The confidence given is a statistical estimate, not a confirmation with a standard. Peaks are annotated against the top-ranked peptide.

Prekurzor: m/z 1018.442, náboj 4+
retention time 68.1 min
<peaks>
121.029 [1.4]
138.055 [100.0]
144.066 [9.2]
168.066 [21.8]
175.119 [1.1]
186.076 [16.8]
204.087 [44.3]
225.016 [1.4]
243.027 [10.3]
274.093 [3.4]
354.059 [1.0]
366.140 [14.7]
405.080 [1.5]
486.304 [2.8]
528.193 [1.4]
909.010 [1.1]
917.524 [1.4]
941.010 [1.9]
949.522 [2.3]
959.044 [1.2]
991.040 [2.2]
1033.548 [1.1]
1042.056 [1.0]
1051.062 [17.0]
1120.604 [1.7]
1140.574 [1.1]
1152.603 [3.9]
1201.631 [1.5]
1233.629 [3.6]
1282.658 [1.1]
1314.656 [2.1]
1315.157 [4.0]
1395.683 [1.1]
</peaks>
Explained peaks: 175.119 is y1 +R | 486.304 is y4 +PTL | 1152.603 is b8 | 138.055 is HexNAc fragment oxonium | 144.066 is HexNAc fragment oxonium | 168.066 is HexNAc-2H2O oxonium | 186.076 is HexNAc-H2O oxonium | 204.087 is HexNAc oxonium | 366.140 is HexHexNAc oxonium | 528.193 is Hex2HexNAc oxonium | 949.522 is Y0++ | 1051.062 is Y1++ | 1233.629 is Y3++ | 1314.656 is Y4++ | 1395.683 is Y5++ | 1315.157 is Y4++ iso1
Proposed sequence: (tmtpro)-M(ox)IENGSLSFLPTLR, glycosylated (about 2173 Da of glycan, composition uncertain), probability 90%
Neutral mass: 4069.739 Da

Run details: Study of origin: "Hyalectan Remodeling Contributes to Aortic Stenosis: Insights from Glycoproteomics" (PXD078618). Biological source: Homo sapiens. Experimental condition: material: aortic valve leaflet; extract: guanidine HCl extract, glycopeptide enriched (HILIC-Z); multiplexed groups: control valve, noncalcified and calcified regions of diseased valve, pooled reference. Digestion enzyme: trypsin. Instrument: Orbitrap Ascend, HCD.